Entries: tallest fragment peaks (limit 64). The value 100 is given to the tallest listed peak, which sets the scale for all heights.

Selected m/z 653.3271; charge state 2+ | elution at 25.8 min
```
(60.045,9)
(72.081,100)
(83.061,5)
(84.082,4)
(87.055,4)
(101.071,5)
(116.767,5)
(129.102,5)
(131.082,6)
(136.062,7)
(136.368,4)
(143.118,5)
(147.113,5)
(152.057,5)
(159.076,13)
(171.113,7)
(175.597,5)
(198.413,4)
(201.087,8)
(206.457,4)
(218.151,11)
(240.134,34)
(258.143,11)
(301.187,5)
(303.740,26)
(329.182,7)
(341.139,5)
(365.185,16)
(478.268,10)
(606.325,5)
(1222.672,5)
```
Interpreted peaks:
72.081 → imm V
240.134 → b3-H2O
365.185 → y3
159.076 → b2
218.151 → y2
258.143 → b3
478.268 → y4
60.045 → imm S
201.087 → AE internal
171.113 → VA internal
329.182 → b4
131.082 → a2
606.325 → y5
129.102 → y1-H2O
143.118 → VA-CO internal
301.187 → a4
147.113 → y1
101.071 → imm Q
87.055 → imm N
84.082 → imm K-NH3
Putative peptide: ASVAENQQIM(ox)AK
Reliability: near certain, 99%
Mods: oxidation on M10 | Mass error: +0.2 ppm | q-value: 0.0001 | Organism: Fructobacillus tropaeoli | Neutral mass: 1304.640 Da | Order not shown by the fragments: A1-S2, E5-Q7

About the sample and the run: The sample was taken from Fructobacillus tropaeoli. Sample details: strain: CRL 2034; material: cell-free extract; medium: MRSf; time: 24 h growth; extract: size-exclusion chromatography selenium peak fraction, trypsin digest. Protein cleavage by trypsin. Recorded with HCD fragmentation (instrument: Q Exactive HF).